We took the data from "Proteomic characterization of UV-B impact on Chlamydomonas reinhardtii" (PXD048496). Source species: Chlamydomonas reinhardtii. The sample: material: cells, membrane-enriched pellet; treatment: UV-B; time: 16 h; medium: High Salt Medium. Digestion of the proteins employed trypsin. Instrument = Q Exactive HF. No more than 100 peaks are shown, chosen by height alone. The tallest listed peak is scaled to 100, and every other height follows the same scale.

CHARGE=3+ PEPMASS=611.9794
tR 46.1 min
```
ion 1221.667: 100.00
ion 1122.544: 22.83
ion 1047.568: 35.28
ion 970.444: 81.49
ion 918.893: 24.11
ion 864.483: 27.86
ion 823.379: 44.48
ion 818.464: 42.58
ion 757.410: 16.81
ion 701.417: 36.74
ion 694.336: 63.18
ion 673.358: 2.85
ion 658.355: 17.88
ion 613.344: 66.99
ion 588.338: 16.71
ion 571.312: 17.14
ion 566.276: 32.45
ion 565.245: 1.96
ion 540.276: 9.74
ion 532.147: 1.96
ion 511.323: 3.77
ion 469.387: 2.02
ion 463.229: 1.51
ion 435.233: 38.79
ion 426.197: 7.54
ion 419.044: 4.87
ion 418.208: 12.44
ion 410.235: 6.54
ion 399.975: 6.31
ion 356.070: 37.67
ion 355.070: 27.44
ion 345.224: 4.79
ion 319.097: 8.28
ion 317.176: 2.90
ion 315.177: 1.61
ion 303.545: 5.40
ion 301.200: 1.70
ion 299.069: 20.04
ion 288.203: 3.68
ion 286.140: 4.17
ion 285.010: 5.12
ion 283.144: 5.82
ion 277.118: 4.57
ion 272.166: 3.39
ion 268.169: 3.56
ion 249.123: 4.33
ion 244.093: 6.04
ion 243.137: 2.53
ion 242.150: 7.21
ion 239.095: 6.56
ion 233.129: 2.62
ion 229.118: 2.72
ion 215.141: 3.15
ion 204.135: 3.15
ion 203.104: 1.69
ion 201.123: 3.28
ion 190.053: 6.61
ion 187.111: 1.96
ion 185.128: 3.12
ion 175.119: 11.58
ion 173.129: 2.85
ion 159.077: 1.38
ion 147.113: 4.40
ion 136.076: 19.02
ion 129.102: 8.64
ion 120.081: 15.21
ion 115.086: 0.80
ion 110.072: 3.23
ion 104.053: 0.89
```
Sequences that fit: {"KISATSIYFEQMPYR": "99%"}
Modifications: none
Intensity explained: 44%
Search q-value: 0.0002
Species: Chlamydomonas reinhardtii
Measured neutral mass: 1832.916 Da
Residues whose order the peaks leave open: K1-S6, P13-Y14
Interpreted peaks:
ion	m/z
y7	970.44
y5	694.34
y6	823.38
y3	435.23
b7	701.42
y4	566.28
b8	864.48
imm. Y	136.08
b6-NH3	571.31
b6	588.34
imm. F	120.08
y3-NH3	418.21
y1	175.12
b5-H2O²⁺	242.15
internal-FE	277.12
internal-FE-CO	249.12
internal-IS	201.12
internal-IS-CO	173.13
internal-SA	159.08
imm. M	104.05